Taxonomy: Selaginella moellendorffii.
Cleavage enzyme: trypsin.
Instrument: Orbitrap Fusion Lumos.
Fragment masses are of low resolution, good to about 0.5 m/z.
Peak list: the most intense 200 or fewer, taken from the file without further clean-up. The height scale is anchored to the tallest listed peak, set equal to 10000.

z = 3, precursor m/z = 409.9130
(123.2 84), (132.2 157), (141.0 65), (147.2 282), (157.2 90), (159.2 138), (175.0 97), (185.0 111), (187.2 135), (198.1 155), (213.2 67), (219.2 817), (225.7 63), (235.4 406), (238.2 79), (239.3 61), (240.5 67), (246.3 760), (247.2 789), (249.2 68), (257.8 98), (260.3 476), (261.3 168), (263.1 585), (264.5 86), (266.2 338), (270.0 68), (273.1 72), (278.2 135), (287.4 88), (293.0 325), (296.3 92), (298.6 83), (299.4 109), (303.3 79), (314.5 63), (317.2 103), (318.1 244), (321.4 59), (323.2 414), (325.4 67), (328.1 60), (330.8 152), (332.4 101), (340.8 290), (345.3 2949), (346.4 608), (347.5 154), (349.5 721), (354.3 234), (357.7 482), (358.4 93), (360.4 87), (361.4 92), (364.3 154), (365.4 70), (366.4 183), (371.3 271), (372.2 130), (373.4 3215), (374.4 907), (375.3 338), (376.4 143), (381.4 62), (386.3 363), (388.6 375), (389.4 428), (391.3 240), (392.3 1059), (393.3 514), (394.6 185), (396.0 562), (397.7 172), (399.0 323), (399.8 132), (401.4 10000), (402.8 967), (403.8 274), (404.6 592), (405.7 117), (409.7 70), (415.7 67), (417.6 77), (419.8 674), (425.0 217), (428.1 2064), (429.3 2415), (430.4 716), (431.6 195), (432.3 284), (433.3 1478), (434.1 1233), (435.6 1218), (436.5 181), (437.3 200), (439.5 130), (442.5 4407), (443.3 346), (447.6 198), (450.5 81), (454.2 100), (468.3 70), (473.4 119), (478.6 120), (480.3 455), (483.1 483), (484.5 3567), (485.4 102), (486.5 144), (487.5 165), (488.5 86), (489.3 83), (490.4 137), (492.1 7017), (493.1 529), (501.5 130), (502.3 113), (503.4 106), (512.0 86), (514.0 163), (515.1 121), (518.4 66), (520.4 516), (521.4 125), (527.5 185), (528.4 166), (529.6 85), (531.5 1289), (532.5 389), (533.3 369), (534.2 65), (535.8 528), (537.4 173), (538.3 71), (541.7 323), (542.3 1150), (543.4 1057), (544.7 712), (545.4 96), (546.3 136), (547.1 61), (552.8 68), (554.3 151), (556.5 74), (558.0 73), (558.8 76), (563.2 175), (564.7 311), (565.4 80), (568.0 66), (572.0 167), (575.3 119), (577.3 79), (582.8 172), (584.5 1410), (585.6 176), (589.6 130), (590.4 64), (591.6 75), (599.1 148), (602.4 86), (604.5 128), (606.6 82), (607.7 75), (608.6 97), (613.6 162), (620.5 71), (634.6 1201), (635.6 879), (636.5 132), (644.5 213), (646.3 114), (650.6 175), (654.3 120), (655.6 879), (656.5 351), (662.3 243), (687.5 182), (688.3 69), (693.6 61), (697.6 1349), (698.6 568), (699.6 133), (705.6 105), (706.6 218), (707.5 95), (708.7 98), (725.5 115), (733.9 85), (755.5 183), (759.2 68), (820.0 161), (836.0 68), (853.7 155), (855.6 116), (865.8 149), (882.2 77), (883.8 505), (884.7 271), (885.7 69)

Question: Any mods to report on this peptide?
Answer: No, none to report.

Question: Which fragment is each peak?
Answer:
246.3	y2 +AR
345.3	y3 +V
531.5	y4 +W
644.5	y5 +L
584.5	b5
293.0	b5++
697.6	b6 +L
349.5	b6++
883.8	b7 +W
442.5	b7++
492.1	b8++ +V
428.1	y7-H2O++
532.5	y4 isotope
585.6	b5 isotope
698.6	b6 isotope
884.7	b7 isotope

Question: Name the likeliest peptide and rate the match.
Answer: KLNLDLWVAR
Estimated probability: 90%

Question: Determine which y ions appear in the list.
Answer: y2, y3, y4 and y5.

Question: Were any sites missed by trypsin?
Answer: Uncut after K1; total 1.

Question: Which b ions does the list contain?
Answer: b5, b6, b7 and b8.